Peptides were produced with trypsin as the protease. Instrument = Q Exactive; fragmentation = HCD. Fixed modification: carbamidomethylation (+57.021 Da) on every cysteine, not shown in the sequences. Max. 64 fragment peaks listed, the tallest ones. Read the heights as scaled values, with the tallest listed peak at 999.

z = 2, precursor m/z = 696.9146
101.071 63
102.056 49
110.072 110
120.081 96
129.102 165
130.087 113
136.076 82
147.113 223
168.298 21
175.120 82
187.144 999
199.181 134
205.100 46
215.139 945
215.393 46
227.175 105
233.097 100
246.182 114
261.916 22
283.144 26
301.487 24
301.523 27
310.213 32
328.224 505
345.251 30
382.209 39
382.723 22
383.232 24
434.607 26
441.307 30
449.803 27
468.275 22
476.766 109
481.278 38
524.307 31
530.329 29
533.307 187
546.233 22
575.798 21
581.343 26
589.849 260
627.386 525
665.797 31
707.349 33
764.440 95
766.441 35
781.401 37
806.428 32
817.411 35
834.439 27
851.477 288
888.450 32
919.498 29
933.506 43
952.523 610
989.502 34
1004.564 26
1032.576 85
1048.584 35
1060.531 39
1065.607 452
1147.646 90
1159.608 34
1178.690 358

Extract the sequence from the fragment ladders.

The precursor's neutral mass is 1391.815 Da, given m/z 696.9146 and charge 2+.

Starting from water plus a proton (19.018), the y series reads from the C-terminus:
y1 147.113: +128.095 = K
y2 246.182: +99.069 = V
y3 345.251: +99.069 = V
y5 530.329: +185.078 = a gap consistent with A + N, or G + Q
y6 627.386: +97.057 = P
y7 764.440: +137.054 = H
y8 851.477: +87.037 = S
y9 952.523: +101.046 = T
y10 1065.607: +113.084 = L/I
y11 1178.690: +113.083 = L/I
Going from the last y ion to the whole peptide (MH+): 214.13 = a gap consistent with L/I + T

Series: b; read from: N-terminus; start: a proton (1.007):
b2 215.139: +214.132 = a gap consistent with L/I + T
b3 328.224: +113.085 = L/I
b4 441.307: +113.083 = L/I
b ion 766.441: +325.134 = a gap (residues unknown)
b ion 1048.584: +282.143 = a gap (residues unknown)
b ion 1147.646: +99.062 = V
Last b -> MH+ - H2O (whole peptide): 227.17 = a gap consistent with K + V

Sequence with mass gaps: <214.132>LLTSHP<185.078>VVK. L = Leu or Ile.

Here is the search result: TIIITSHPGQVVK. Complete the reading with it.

Gap 214.132 -> TI (214.132)
Gap 185.078 -> GQ (185.080)
Total: 1391.814 Da calculated, 1391.815 Da from the precursor.

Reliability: 99%
Peak annotations: 187.144: a2, 215.139: b2, 952.523: y9, 627.386: y6, 328.224: b3, 1065.607: y10, 1178.690: y11, 851.477: y8, 589.849: y11 2+, 147.113: y1, 533.307: y10 2+, 129.102: y1-H2O, 199.181: int(II-CO), 246.182: y2, 130.087: y1-NH3, 110.072: immonium H, 476.766: y9 2+, 227.175: int(II), 764.440: y7, 1147.646: b11, 101.071: immonium Q, 382.209: int(PGQV), 481.278: int(PGQVV), 766.441: b7, 1048.584: b10, 310.213: b3-H2O, 524.307: y10-H2O 2+, 441.307: b4, 345.251: y3, 530.329: y5, 834.439: y8-NH3, 581.343: y11-NH3 2+, 382.723: y7 2+